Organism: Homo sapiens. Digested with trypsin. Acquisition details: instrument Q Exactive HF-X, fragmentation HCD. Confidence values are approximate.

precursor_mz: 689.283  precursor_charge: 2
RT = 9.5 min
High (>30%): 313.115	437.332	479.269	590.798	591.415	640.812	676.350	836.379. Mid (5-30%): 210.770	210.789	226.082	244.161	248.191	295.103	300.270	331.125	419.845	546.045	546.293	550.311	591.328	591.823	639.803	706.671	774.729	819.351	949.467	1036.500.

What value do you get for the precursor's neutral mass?
In daltons, 1376.551, from (m/z − 1.00728) × 2.

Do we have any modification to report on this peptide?
Yes. Modification entry: carbamidomethylation on C5, phosphorylation on S7 and a heavy SILAC label on R12.

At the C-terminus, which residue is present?
Residue: arginine (R).

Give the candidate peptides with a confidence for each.
ENSLC[Carbamidomethyl]GS[Phospho]APNSR[Label:13C(6)] [99%]

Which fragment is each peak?
m/z 226.082: b2-H2O
m/z 313.115: b3-H2O
m/z 331.125: b3
m/z 479.269: y4
m/z 550.311: y5
m/z 676.350: y7-H3PO4
m/z 836.379: y8-H3PO4
m/z 949.467: y9-H3PO4
m/z 1036.500: y10-H3PO4

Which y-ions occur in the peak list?
y4 and y5.